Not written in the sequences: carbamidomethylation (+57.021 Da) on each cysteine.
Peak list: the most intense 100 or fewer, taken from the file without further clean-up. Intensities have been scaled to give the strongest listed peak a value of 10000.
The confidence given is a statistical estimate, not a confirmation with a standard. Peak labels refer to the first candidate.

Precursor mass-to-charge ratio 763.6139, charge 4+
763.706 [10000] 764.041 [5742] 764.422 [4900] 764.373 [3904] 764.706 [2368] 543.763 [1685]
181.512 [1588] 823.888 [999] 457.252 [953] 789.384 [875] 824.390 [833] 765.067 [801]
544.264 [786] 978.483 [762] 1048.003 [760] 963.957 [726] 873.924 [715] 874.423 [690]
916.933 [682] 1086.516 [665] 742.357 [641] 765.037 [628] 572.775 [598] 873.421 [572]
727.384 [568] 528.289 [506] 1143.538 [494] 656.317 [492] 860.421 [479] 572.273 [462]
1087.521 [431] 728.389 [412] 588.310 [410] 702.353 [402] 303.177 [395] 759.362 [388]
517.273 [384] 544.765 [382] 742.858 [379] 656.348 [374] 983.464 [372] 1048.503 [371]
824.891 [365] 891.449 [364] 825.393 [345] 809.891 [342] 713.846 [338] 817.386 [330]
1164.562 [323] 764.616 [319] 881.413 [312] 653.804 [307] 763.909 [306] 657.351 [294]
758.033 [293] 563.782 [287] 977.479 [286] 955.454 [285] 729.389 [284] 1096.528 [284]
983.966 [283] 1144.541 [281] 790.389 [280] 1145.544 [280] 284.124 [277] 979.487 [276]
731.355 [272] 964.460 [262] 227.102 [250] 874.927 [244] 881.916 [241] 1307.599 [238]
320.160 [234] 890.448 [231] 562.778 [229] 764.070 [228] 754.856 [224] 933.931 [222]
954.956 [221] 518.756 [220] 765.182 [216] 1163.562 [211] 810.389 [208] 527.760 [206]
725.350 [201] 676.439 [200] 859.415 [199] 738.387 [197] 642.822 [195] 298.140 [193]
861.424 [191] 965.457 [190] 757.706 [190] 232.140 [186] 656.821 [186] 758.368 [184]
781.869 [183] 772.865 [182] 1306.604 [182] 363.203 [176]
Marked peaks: y2 = 232.140, y3 = 303.177, y5 = 517.273, y6 = 588.310, y7 = 702.353, y8 = 789.384, y9 = 860.421, y11 = 1086.516, y11^2+ = 543.763, y12 = 1143.538, y12^2+ = 572.273, y13 = 1306.604, y13^2+ = 653.804, b14^2+ = 713.846, b15^2+ = 742.357, b16^2+ = 823.888, b17^2+ = 873.421, b18^2+ = 954.956, b19^2+ = 983.464, parent-NH3^4+ = 759.362, int(GPE) = 284.124, int(PEA) = 298.140, int(VGY) = 320.160, y11^2+ 13C = 544.264, y11^2+ 13C2 = 544.765, y12^2+ 13C = 572.775, b15^2+ 13C = 742.858, y8 13C = 790.389, b16^2+ 13C = 824.390, b16^2+ 13C2 = 824.891, b16^2+ 13C3 = 825.393, y9 13C = 861.424, b17^2+ 13C = 873.924, b17^2+ 13C2 = 874.423, b17^2+ 13C3 = 874.927, b18^2+ 13C = 955.454, b19^2+ 13C = 983.966, y11 13C = 1087.521, y12 13C = 1144.541, y12 13C2 = 1145.544, y13 13C = 1307.599
First choice: VPGAAAKPEDEFDVGYVYGPEASNADVAGR
Estimated probability: 90%
Other contenders: -
Modified residues: none; Molecular formula: C134H199N35O47; Calculated mass: 3050.4258 Da; Precursor mass error: +0.2 ppm; Backbone bonds with an ion: 13 of 29; Order taken from the database: V1-V14, P20-E21, D26-V27, G29-R30

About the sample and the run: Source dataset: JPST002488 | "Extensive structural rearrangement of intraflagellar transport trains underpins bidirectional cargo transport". Taxon: Chlamydomonas reinhardtii. Conditions of this sample: strain: CC-4422 (dhc1b-3, mt+); genotype: dhc1b-3 temperature-sensitive dynein-2 heavy chain mutant; material: cilia; treatment: 34 °C for 10 hours, in situ DSSO cross-linking; medium: Tris-acetate-phosphate (TAP); extract: DSSO cross-linked peptides, size exclusion chromatography fraction; fraction: SEC A4. The enzyme used for digestion was trypsin. The experiment used Orbitrap Eclipse as its mass spectrometer.